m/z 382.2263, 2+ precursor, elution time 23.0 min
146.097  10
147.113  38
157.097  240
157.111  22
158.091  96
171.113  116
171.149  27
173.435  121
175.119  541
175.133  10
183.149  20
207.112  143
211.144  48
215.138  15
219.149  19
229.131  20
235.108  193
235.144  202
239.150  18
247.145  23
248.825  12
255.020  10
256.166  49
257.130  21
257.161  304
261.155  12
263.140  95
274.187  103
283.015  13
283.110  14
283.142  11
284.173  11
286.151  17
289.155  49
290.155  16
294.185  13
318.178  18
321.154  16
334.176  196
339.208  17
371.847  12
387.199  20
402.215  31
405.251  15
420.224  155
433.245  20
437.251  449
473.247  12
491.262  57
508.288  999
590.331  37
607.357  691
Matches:
1. GVVAYVR	secure, 99%
Chemical formula: C35H58N10O9; Monoisotopic mass: 762.4388 Da; Error: -1.0 ppm; Share of listed intensity explained: 87%; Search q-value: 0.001; From protein: Elongation factor 4 (lepA, Q182F4); Position in protein: 209-215; Neutral mass: 762.438 Da
Peaks accounted for:
175.119 y1
274.187 y2
437.251 y3
508.288 y4
607.357 y5
157.097 b2
256.166 b3
158.091 y1-NH3
257.161 y2-NH3
420.224 y3-NH3
491.262 y4-NH3
590.331 y5-NH3
171.113 VA internal
207.112 AY-CO internal
235.108 AY internal
235.144 YV-CO internal
263.140 YV internal
334.176 VAY internal
433.245 VVAY internal

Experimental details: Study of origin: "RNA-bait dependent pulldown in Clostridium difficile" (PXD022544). The origin of the sample is Clostridioides difficile 630. Bait RNAs coupled to adaptor-biotin streptavidin Dynabeads M-270; lysate applied, washed, eluted with LDS sample buffer; LC-MS/MS on Orbitrap Fusion. Recorded for this sample: strain: 630; material: cell lysate; extract: RNA-bait pull-down eluate (streptavidin beads). Protein digestion was performed with trypsin. Measured on Orbitrap Fusion (HCD).